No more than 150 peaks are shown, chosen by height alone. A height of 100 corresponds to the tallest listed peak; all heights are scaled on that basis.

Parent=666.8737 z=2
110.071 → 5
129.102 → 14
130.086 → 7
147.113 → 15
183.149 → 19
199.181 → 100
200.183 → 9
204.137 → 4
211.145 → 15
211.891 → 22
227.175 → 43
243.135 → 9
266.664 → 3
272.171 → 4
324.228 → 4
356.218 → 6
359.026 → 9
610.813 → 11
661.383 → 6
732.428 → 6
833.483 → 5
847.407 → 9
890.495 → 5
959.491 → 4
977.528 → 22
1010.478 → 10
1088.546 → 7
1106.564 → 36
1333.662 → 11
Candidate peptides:
1. IIESGTATAQTIK 99%
Formula: C57H101N15O21
Explained intensity: 69%
Taxon: Bacillus subtilis
Observed mass: 1331.733 Da
Cleavage: one end was not made by the enzyme
Fragment assignments:
129.102,y1-H2O
130.086,y1-NH3
147.113,y1
199.181,a2
200.183,a2 iso1
227.175,b2
243.135,int. IE
356.218,b3
661.383,y6
732.428,y7
833.483,y8
890.495,y9
977.528,y10
1088.546,y11-H2O
1106.564,y11

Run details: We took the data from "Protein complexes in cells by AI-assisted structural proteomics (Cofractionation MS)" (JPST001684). The sample originates from Bacillus subtilis subsp. subtilis str. 168. Sample conditions: strain: 168. Digested with trypsin. Spectra were acquired on Q Exactive.